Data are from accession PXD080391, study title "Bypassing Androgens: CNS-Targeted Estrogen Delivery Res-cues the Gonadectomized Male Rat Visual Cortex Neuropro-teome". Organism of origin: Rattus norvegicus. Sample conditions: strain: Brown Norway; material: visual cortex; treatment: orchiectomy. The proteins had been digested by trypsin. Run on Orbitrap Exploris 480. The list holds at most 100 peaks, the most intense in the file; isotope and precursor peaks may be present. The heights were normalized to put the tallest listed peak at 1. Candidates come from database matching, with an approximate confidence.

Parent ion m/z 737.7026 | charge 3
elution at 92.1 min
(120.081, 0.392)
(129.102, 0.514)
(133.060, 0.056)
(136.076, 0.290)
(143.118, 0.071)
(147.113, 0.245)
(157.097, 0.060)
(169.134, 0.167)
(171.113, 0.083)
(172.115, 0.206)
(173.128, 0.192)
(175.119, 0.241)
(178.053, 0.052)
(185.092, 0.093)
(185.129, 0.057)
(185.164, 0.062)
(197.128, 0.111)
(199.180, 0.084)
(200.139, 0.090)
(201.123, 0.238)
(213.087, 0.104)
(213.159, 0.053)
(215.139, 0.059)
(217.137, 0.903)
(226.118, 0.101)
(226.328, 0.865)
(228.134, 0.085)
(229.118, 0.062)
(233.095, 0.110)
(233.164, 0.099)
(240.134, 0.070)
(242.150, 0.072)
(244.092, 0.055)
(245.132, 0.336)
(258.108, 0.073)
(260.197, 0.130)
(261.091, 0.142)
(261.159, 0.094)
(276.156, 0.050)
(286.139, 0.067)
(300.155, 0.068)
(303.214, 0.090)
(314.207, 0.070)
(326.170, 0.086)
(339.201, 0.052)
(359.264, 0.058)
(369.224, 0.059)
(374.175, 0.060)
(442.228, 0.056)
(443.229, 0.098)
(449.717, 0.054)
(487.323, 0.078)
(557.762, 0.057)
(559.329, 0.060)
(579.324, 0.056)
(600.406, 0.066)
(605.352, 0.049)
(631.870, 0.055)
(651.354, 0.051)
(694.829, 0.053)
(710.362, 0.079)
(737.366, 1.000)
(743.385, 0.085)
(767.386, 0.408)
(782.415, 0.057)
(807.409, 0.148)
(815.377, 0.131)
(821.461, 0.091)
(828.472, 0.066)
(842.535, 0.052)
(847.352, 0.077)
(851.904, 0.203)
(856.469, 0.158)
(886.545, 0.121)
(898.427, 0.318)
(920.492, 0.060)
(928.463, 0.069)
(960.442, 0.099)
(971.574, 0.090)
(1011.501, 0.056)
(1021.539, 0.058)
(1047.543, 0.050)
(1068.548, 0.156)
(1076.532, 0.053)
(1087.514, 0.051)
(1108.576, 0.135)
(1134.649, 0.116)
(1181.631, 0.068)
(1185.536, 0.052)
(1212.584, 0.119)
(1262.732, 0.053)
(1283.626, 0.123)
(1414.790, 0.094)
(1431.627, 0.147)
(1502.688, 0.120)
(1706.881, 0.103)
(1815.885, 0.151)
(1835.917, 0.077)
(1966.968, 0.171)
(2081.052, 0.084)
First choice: VPSTETEALASNLMGMFEKR
Match confidence: highly likely
Modified residues: none
Formula: C94H155N25O32S2
Theoretical neutral mass: 2210.0711 Da
Bonds covered: 11 of 19
From protein: Rab GDP dissociation inhibitor alpha (Gdi1, P50398)
Position in protein: 119-138
Taxon: Rattus norvegicus
Interpreted peaks: Imm-F = 120.081; a2 = 169.134; y1 = 175.119; b2 = 197.128; y2 = 303.214; y7(2+) = 449.717; y4 = 579.324; y5 = 710.362; y6 = 767.386; b8 = 815.377; y7 = 898.427; b9 = 928.463; y8 = 1011.501; y10 = 1212.584; y11 = 1283.626